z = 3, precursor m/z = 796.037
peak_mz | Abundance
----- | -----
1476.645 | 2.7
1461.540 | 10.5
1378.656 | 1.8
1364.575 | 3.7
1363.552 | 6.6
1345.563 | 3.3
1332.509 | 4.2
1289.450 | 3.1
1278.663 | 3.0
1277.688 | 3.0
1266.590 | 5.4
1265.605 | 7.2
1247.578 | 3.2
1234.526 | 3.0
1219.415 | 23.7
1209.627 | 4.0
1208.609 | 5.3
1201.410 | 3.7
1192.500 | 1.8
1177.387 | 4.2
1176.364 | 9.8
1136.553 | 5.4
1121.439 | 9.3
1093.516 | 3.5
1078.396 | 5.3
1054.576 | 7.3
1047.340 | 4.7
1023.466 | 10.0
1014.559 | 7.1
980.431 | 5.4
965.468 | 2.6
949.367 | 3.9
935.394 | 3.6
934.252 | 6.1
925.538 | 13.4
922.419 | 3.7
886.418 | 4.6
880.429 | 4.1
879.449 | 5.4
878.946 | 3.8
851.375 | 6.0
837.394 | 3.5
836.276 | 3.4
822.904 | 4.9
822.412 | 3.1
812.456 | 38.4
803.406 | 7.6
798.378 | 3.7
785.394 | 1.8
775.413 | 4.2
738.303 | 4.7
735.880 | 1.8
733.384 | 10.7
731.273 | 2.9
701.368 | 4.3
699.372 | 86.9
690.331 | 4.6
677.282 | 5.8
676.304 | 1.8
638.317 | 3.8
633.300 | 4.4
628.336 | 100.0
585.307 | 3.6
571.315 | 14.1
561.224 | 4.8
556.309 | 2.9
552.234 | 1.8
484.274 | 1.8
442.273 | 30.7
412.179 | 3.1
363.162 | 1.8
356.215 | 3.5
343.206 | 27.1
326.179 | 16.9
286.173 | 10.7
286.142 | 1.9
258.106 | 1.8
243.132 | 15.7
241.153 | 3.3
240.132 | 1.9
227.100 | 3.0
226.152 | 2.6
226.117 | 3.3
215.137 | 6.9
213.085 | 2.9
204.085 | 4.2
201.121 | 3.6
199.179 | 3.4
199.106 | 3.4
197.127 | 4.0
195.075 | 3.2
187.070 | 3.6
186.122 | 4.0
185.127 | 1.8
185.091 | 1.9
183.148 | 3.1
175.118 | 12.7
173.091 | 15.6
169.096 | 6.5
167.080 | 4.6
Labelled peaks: y1 175.118, y3 343.206, y4 442.273, y5 571.315, y6 628.336, y7 699.372, y8 812.456, y9 925.538, y10 1054.576, b2 173.091, b3 286.173, b5 484.274, b12 1219.415, b13 1332.509, b14 1461.540, y3-NH3 326.179, b12-H3PO4 1121.439, b12-H2O 1201.410, b13-H3PO4 1234.526, b15-H3PO4 1476.645, int. PA 169.096, int. AL 185.127, int. GE 187.070, int. VP 197.127, int. PT 199.106, int. EL-CO 215.137, int. EL 243.132, int. AGE 258.106, int. LEL 356.215
Candidate: TALPTS[Phospho]GSS[Phospho]AGELELLAGEVPAR - 40%; else TALPTSGS[Phospho]S[Phospho]AGELELLAGEVPAR - 30%; else TALPTS[Phospho]GS[Phospho]SAGELELLAGEVPAR - 20%
The fragments leave the site open.

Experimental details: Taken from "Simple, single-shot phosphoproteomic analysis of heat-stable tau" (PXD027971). Species listed for the study: Macaca mulatta and Rattus norvegicus. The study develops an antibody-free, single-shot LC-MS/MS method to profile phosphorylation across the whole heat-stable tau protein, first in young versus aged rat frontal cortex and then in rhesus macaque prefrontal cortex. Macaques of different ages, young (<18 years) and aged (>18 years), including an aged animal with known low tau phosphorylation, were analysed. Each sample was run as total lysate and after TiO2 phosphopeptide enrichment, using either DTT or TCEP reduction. Conditions of this sample: material: dorsolateral prefrontal cortex; time: 25.3 years of age; age group: aged; extract: heat-stable fraction, TiO2 phosphopeptide enrichment. The protease used was trypsin. Instrument for these spectra: Q Exactive.